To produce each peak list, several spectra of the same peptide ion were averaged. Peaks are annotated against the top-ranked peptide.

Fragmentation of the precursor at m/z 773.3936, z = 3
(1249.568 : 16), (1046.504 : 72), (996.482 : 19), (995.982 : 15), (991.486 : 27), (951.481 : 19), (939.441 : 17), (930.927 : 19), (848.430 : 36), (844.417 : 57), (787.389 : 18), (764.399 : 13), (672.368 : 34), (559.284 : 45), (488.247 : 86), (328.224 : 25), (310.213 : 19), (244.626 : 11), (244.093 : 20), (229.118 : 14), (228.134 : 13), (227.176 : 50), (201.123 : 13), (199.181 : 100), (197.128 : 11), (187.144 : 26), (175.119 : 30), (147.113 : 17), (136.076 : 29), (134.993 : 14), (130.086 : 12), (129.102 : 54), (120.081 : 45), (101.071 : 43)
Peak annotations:
y1	175.119
y4	488.247
y4++	244.626
y5	559.284
y6	672.368
y7	787.389
y8	844.417
y9	991.486
y11	1249.568
y16++	939.441
y17++	995.982
y18++	1046.504
b2	227.176
b3	328.224
y16-NH3++	930.927
b3-H2O	310.213
a2	199.181
DL-CO internal	201.123
DL internal	229.118
QD internal	244.093
Q immonium	101.071
F immonium	120.081
y17++ 13C	996.482
Proposed peptide: LITLQDWAKEEFGDLAPSER 99%
Elemental formula: C104H160N26O34
Monoisotopic mass: 2317.1590 Da
Matched intensity: 77%
Stretches of unproven order: Q5-K9, P17-E19

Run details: The origin of the sample is Escherichia coli. Fragmentation = HCD.